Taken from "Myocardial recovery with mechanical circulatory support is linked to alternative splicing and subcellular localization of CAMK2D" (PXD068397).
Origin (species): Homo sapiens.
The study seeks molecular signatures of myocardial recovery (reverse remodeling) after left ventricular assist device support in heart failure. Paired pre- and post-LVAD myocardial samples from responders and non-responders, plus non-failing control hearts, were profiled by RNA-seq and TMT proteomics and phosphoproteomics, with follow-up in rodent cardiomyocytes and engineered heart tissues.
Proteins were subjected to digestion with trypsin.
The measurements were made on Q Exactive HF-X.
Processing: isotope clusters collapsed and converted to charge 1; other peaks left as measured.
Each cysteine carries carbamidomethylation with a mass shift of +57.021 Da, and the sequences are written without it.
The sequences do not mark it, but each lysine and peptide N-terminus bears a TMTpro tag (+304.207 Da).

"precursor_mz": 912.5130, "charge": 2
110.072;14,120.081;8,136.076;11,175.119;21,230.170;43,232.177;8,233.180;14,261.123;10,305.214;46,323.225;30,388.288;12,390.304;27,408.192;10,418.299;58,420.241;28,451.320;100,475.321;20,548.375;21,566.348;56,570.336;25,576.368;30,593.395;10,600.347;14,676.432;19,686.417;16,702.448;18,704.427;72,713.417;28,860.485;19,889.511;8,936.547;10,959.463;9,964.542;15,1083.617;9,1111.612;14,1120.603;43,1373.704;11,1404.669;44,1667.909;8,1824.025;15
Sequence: LGTQPYFFN[Deamidated]K (99%)
Error: -0.0 ppm; Protein match: Metaxin-2 (MTX2, O75431); Species: Homo sapiens; Neutral mass: 1823.011 Da
Marked peaks:
* 120.081 = imm. F
* 136.076 = imm. Y
* 261.123 = internal-PY
* 305.214 = cleaved tag
* 390.304 = a1
* 408.192 = internal-PYF
* 418.299 = b1
* 451.320 = y1
* 475.321 = b2
* 548.375 = a3
* 566.348 = y2
* 576.368 = b3
* 676.432 = a4
* 686.417 = b4-H2O
* 704.427 = b4
* 713.417 = y3
* 860.485 = y4
* 936.547 = a6
* 964.542 = b6
* 1083.617 = a7
* 1111.612 = b7
* 1120.603 = y6
* 1373.704 = b9
* 1824.025 = precursor